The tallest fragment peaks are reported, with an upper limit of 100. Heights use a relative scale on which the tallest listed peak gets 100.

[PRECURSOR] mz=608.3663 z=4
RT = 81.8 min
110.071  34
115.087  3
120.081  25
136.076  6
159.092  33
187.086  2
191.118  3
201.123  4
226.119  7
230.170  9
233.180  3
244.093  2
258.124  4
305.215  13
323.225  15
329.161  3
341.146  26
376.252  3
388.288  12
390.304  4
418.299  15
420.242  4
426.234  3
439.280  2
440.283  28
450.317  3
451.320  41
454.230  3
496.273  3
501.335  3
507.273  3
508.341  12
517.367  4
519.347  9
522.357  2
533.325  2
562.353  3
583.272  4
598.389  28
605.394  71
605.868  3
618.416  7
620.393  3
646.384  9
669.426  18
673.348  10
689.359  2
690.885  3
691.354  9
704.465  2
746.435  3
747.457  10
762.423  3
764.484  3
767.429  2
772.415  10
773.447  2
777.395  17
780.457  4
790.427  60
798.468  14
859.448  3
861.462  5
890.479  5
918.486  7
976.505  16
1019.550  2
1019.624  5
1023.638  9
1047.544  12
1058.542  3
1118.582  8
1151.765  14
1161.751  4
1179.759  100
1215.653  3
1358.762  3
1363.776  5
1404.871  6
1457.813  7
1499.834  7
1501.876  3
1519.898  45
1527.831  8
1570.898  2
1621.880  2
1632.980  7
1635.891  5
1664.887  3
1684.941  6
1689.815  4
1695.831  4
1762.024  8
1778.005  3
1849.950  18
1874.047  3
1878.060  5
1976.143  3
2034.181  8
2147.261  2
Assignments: imm(F) at 120.081, whole tag at 305.215, int(PQD) at 341.146, a1 at 390.304, b1 at 418.299, y1 at 451.320, int(PQDI) at 454.230, b2-H2O at 501.335, b2 at 519.347, int(PQDIE) at 583.272, y2 at 598.389, b3 at 618.416, y3 at 669.426, b4 at 747.457, int(K(+304.21)PQD) at 773.447, y4-H2O at 780.457, y4 at 798.468, a5 at 1151.765, b5-H2O at 1161.751, b5 at 1179.759, b7 at 1404.871, b8-H2O at 1501.876, b8 at 1519.898, b9 at 1632.980, b10 at 1762.024
Proposed sequence: (+304.21)-ITVEK(+304.21)PQDIEAFK(+304.21), 0.99
PTMs: a TMTpro tag on the N-terminus, a TMTpro tag on K5 and a TMTpro tag on K13 | Precursor mass error: +0.4 ppm | Share of listed intensity explained: 41%

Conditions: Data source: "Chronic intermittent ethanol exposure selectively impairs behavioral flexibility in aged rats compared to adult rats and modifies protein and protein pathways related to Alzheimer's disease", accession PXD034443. The specimen is from Rattus norvegicus. Sample details: material: hippocampus; time: young adult (8 weeks old at start); tmt mix: ethanol gavage and water gavage rats; fraction: 7. Digest: trypsin. The experiment used Q Exactive HF as its mass spectrometer.